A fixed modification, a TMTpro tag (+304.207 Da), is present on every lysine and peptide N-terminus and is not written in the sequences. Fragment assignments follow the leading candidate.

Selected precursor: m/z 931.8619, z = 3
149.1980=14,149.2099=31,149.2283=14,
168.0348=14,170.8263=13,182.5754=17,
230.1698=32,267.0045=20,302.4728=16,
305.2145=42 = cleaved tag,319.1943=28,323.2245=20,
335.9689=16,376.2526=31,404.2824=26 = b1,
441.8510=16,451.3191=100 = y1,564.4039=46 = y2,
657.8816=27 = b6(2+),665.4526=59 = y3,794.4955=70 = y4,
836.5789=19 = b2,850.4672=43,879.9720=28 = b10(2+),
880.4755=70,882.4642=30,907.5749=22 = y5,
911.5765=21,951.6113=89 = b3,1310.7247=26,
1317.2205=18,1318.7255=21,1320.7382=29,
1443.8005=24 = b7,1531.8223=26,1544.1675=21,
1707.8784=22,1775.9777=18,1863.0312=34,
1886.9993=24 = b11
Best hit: VKN[Deamidated]AYEESLDQLETLK - 99%
Modified residues: deamidation on N3; Chemical formula: C106[13C]21H208N22[15N]6O40; Monoisotopic mass: 2792.5629 Da; Error: +0.3 ppm; Explained intensity: 47%; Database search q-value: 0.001; Taxon: Mus musculus; Observed mass: 2792.564 Da; Residues whose order the peaks leave open: A4-E6, S8-D10

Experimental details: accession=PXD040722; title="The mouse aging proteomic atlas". The sample comes from Mus musculus. Sample details: strain: C57BL/6J; genotype: wild type; mixed in run: ages 6, 15, 24 and 30 months. Protein cleavage by trypsin. The instrument was Orbitrap Fusion Lumos.